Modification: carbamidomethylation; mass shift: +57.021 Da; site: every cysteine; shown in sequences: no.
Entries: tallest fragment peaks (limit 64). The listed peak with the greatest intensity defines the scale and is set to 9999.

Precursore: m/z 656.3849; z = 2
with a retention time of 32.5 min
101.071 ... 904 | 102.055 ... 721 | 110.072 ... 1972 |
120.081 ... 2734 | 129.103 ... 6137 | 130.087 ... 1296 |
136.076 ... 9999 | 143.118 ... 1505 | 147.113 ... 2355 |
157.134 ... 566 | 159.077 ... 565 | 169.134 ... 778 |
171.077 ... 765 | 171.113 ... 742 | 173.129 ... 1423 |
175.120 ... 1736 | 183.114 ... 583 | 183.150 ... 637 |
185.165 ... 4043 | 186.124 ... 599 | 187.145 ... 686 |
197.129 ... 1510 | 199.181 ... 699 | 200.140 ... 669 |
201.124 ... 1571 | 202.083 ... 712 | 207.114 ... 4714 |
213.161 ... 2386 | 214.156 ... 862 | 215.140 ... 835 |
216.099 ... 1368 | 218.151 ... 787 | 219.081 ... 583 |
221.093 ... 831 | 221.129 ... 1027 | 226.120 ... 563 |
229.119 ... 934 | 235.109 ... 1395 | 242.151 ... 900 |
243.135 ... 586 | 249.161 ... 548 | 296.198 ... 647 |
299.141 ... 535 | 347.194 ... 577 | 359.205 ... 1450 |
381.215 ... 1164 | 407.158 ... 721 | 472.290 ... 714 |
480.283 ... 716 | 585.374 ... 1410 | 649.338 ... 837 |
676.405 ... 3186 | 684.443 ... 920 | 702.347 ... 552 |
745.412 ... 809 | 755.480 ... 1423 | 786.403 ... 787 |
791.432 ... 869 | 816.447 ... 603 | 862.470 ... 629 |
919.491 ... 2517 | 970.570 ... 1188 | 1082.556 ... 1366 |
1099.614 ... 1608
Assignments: {"175.120": "y1", "359.205": "y3", "472.290": "y4", "585.374": "y5", "684.443": "y6", "755.480": "y7", "970.570": "y9", "1099.614": "y10", "213.161": "b2", "185.165": "a2", "101.071": "Q immonium", "102.055": "E immonium"}
Peptide: IVESQAVLISPR
Certainty: 99%
Also possible: -
Modifications: none | Formula: C58H102N16O18 | Mass error: -0.4 ppm | Intensity explained: 21% | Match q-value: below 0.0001 | Residues the ladder does not order: I1-V2, S4-Q5, S10-P11

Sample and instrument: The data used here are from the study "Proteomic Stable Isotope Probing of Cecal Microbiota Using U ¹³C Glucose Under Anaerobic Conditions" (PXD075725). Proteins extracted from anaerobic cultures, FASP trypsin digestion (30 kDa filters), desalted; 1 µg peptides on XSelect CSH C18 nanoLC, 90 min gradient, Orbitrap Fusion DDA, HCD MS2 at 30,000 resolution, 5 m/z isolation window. Sample details: organism: mouse cecal microbiota; treatment: 100% U-13C glucose labelling; medium: deoxygenated M9 medium with 0.3 g/L sodium thioglycolate; setting: anaerobic incubation. Proteolysis was carried out with trypsin. Spectra from Orbitrap Fusion Lumos, fragmentation method HCD.